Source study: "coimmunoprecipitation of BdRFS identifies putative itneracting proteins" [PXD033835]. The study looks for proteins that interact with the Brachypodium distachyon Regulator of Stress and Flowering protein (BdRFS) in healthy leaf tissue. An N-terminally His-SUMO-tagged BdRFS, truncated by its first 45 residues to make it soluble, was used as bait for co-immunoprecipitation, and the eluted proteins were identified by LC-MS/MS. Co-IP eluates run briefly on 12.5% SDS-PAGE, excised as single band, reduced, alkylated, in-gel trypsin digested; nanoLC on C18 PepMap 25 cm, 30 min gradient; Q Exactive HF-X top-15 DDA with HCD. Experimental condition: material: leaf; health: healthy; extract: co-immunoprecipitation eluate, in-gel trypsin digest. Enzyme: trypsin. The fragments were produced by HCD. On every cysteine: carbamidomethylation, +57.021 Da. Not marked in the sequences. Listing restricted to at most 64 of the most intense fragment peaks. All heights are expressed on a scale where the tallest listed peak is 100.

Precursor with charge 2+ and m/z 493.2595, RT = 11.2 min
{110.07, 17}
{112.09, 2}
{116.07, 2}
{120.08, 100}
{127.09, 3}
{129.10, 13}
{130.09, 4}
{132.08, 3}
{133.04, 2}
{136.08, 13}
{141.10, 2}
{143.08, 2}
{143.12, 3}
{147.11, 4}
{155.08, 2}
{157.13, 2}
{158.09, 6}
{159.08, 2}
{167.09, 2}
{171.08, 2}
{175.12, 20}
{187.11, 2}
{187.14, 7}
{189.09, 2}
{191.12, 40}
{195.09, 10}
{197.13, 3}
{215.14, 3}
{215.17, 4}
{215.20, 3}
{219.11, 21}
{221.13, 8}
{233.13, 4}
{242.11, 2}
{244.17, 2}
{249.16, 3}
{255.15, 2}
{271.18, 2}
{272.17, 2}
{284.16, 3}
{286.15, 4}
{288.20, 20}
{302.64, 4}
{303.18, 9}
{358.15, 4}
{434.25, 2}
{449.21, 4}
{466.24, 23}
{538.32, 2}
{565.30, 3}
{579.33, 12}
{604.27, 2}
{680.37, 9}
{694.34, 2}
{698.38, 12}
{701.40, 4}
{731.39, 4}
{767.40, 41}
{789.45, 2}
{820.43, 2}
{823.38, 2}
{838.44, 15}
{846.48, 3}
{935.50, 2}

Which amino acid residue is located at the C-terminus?
Arginine (R).

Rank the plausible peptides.
FASTLYGAR
Assignment confidence: 99%

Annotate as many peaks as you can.
m/z 112.09: imm R-NH3
m/z 120.08: imm F
m/z 136.08: imm Y
m/z 158.09: y(1)-NH3
m/z 159.08: internal AS
m/z 171.08: internal ST-H2O
m/z 175.12: y(1)
m/z 187.14: internal TL-CO
m/z 189.09: internal ST
m/z 191.12: a(2)
m/z 197.13: internal TL-H2O
m/z 215.14: internal TL
m/z 219.11: b(2)
m/z 286.15: y(3)-NH3
m/z 303.18: y(3)
m/z 449.21: y(4)-NH3
m/z 466.24: y(4)
m/z 579.33: y(5)
m/z 680.37: y(6)
m/z 767.40: y(7)
m/z 820.43: y(8)-H2O
m/z 838.44: y(8)

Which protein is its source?
glutathione-disulfide reductase (LOC100836968, A0A0Q3I8G5), residues 93 to 101; number of other genes with the same peptide: 1.